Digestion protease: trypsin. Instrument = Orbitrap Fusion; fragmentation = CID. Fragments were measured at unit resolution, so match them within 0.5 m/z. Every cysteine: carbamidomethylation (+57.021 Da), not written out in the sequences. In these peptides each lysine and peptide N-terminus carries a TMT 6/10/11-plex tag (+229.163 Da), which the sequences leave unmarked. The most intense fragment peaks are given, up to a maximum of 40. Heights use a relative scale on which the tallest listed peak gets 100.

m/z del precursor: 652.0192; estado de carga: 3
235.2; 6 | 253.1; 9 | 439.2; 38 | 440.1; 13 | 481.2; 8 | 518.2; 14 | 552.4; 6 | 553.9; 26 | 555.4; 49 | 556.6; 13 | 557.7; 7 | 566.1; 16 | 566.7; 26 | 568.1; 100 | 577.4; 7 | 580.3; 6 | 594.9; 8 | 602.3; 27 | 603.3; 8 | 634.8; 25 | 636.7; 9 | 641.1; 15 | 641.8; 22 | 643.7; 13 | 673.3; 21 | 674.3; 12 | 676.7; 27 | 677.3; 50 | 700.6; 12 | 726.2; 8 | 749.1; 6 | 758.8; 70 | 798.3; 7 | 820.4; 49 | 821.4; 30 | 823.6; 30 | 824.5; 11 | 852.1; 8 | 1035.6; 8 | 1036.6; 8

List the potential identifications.
LVIPGGGPDVFAYWPH (confident, 99%)

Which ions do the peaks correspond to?
b(10)^2 at 568.1, b(13)^2 at 758.8, b(12)^2 at 677.3, y(6) at 820.4, b(3) at 555.4, y(3) at 439.2, y(6) M+1 at 821.4, b(7) at 823.6, y(4) at 602.3, y(9)^2 at 566.7, b(11)^2 at 641.8, y(5) at 673.3, b(9)^2 or y(8)^2 at 518.2, y(3) M+1 at 440.1, b(3) M+1 at 556.6, y(13)^2 at 700.6, b(7) M+1 at 824.5, y(2) at 253.1, b(9) at 1035.6, y(4) M+1 at 603.3, y(10)^2 at 594.9, y(2)-18 at 235.2

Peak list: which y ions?
y2, y3, y4, y5, y6, y9, y10 and y13.

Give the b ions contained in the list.
b3, b7, b9, b10, b11, b12 and b13.